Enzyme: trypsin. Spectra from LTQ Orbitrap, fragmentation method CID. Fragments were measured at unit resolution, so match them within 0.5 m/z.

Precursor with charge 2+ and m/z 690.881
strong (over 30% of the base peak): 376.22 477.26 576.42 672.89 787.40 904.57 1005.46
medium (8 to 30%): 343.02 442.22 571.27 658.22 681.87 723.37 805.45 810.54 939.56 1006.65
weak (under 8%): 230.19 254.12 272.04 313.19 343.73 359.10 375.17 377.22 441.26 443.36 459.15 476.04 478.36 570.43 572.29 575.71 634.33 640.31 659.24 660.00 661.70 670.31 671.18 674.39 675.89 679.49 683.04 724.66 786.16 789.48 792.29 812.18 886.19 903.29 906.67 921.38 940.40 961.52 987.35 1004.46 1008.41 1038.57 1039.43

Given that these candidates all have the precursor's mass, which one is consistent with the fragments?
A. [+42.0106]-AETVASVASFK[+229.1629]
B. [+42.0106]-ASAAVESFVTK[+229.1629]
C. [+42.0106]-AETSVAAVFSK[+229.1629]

B

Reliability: 99%
Marked peaks:
376.22  y_1
477.26  y_2
576.42  y_3
723.37  y_4
810.54  y_5
939.56  y_6
1038.57  y_7
634.33  y_10++
272.04  b_3
343.02  b_4
442.22  b_5
571.27  b_6
658.22  b_7
805.45  b_8
904.57  b_9
1005.46  b_10
640.31  b_7-H2O
787.40  b_8-H2O
987.35  b_10-H2O
681.87  parent-H2O++
377.22  y_1 iso1
443.36  b_5 iso1
478.36  y_2 iso1
572.29  b_6 iso1
659.24  b_7 iso1
940.40  y_6 iso1
1006.65  b_10 iso1
1039.43  y_7 iso1